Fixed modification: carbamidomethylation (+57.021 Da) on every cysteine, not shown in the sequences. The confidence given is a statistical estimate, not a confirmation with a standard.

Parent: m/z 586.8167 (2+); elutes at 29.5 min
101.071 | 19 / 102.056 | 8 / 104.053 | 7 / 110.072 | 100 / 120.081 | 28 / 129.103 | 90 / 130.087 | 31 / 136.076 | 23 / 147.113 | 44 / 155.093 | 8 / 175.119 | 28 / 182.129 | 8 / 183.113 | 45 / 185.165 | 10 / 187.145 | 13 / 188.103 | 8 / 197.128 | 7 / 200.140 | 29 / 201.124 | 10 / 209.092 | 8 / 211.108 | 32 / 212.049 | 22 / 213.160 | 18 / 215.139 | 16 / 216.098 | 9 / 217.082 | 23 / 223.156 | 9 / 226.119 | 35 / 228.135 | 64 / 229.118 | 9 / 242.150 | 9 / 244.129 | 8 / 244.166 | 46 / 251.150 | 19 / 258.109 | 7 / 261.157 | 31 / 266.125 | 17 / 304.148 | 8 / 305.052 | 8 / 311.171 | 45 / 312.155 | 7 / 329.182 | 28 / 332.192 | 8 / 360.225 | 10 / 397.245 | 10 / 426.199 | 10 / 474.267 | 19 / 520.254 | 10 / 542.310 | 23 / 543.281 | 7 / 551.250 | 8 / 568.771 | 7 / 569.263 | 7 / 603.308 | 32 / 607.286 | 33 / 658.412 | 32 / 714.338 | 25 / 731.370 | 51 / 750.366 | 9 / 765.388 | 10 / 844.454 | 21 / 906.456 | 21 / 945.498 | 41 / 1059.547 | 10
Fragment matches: 147.11 y1 +K; 261.16 y2 +N; 360.23 y3 +V; 474.27 y4 +N; 603.31 y5 +E; 731.37 y6 +Q; 844.45 y7 +L; 945.50 y8 +T; 1059.55 y9 +N; 228.14 b2 +LN; 329.18 b3 +T; 129.10 y1-H2O; 130.09 y1-NH3; 244.13 y2-NH3; 714.34 y6-NH3; 211.11 b2-NH3; 311.17 b3-H2O; 312.16 b3-NH3; 200.14 a2; 101.07 imm(Q); 102.06 imm(E)
Leading candidate: LNTLQENVNK
Reliability: 99%
Chemical formula: C49H85N15O18; Matched intensity: 46%

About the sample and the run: The sample material stems from Homo sapiens. Experimental condition: material: bladder tissue; method: LC-MS/MS, Q Exactive HF. Precursor fragmentation: HCD.